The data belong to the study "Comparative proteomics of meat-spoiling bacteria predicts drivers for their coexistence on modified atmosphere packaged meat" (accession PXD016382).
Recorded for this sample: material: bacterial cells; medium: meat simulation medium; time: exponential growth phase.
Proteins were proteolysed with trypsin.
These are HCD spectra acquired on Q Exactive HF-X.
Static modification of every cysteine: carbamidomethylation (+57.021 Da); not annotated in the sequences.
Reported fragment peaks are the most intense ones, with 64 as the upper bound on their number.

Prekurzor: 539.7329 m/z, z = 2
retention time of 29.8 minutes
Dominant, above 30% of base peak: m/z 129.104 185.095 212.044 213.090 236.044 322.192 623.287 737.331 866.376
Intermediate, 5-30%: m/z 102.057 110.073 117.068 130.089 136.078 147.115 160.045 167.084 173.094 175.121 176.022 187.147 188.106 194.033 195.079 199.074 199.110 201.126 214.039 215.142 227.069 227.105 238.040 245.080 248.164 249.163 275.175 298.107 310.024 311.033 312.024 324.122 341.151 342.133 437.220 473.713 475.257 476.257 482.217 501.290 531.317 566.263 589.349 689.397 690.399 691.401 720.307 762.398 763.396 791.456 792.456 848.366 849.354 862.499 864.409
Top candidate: DPENGEDFR, 99%
PTMs: none
Formula: C44H63N13O19
Precursor error: +13.8 ppm
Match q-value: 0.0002
Source protein: Peptide ABC transporter substrate-binding protein (RAK27_15790, A0AAW9JWV7)
Protein positions: 363-371
Precursor neutral mass: 1077.451 Da
Marked peaks: immonium E (102.057) | y1 (175.121) | a2 (185.095) | b2-H2O (195.079) | internal PE-CO (199.110) | b2 (213.090) | internal ED-H2O (227.069) | internal PE (227.105) | internal ED (245.080) | y2 (322.192) | b3-H2O (324.122) | internal PEN (341.151) | b3 (342.133) | y3 (437.220) | y8(2+) (482.217) | y4 (566.263) | y5 (623.287) | y6-NH3 (720.307) | y6 (737.331) | y7-H2O (848.366) | y7-NH3 (849.354) | y7 (866.376)